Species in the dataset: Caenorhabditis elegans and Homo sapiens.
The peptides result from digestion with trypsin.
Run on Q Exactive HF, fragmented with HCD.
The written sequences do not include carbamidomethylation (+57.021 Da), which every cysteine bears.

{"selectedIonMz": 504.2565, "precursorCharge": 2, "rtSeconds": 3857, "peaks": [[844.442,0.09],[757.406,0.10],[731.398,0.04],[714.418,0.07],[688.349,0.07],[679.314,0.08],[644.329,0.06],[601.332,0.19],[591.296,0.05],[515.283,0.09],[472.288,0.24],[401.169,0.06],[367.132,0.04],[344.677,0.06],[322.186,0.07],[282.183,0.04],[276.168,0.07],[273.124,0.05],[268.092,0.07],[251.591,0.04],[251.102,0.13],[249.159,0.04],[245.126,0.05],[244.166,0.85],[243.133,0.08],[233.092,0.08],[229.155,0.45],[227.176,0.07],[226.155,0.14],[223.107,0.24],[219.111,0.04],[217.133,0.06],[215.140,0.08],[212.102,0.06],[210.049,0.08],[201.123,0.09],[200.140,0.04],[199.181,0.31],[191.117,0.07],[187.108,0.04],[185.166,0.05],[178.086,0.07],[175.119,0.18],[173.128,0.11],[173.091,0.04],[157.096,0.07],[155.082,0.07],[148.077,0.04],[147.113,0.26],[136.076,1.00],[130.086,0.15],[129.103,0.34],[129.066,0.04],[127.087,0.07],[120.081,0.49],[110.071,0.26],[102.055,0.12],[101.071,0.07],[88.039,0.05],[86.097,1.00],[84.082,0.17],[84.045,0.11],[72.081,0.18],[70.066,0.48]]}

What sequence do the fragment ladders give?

With m/z 504.2565 and charge 2+, the precursor has a neutral mass of 1006.498 Da.

Series: y; read from: C-terminus; start: water plus a proton (19.018):
y1 147.113: +128.095 = K
y2 244.166: +97.053 = P
y? 515.283: +271.117 = possibly D + R (order not shown)
y? 644.329: +129.046 = E
y? 757.406: +113.077 = L/I
y? 844.442: +87.036 = S
Subtracting the last y ion from MH+: 163.06 = Y

Putting the steps together: YSLE[271.117 Da]PK. This is not a full sequence. Mass does not tell L from I, so L stands for either.

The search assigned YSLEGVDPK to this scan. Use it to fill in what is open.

271.117 Da is GVD, whose residues add up to 271.117.
The whole peptide comes to 1006.497 Da, against 1006.498 measured.

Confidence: 99%
Assignments: 70.066 [immonium P]; 72.081 [immonium V]; 84.045 [immonium E-H2O]; 84.082 [immonium K-NH3]; 86.097 [immonium L/I]; 88.039 [immonium D]; 102.055 [immonium E]; 129.103 [y1-H2O]; 130.086 [y1-NH3]; 136.076 [immonium Y]; 147.113 [y1]; 157.096 [int(GV)]; 173.128 [int(SL-CO)]; 201.123 [int(SL)]; 215.140 [int(LE-CO)]; 223.107 [a2]; 226.155 [y2-H2O]; 233.092 [b2-H2O]; 243.133 [int(LE)]; 244.166 [y2]; 251.102 [b2]; 401.169 [int(EGVD)]; 515.283 [y5]; 644.329 [y6]; 757.406 [y7]; 844.442 [y8]